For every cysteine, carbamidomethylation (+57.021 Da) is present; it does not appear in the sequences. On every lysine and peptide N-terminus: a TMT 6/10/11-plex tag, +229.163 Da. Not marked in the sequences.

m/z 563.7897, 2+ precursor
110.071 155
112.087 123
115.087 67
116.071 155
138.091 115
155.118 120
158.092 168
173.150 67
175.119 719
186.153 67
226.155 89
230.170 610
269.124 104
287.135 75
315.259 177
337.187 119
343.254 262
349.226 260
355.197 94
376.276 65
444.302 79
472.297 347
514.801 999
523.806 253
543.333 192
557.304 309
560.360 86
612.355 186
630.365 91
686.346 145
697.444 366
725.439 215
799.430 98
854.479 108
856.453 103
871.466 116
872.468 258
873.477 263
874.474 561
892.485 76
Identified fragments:
* 112.087 = imm R-NH3
* 158.092 = y1-NH3
* 175.119 = y1
* 230.170 = intact tag
* 287.135 = y2-NH3
* 315.259 = a1
* 343.254 = b1
* 444.302 = a2
* 472.297 = b2
* 514.801 = precursor-H3PO4++
* 543.333 = b3
* 557.304 = y5-H3PO4
* 612.355 = b4-H3PO4
* 686.346 = y6-H3PO4
* 725.439 = b5-H3PO4
* 854.479 = b6-H3PO4
Putative IDs:
#1 LEAS[Phospho]IER | 80%
#2 IEAS[Phospho]LER | 15%
The sequence fits with Ile and with Leu.
Measured neutral mass: 1125.565 Da

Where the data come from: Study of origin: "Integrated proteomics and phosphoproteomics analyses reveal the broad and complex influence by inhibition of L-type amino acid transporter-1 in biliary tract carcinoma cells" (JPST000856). The origin of the sample is Homo sapiens. The sample: strain: HuCCT1; material: biliary tract cancer cells; extract: IMAC phosphopeptide enrichment. Enzymatic digestion was performed using trypsin. Instrument of acquisition: Q Exactive.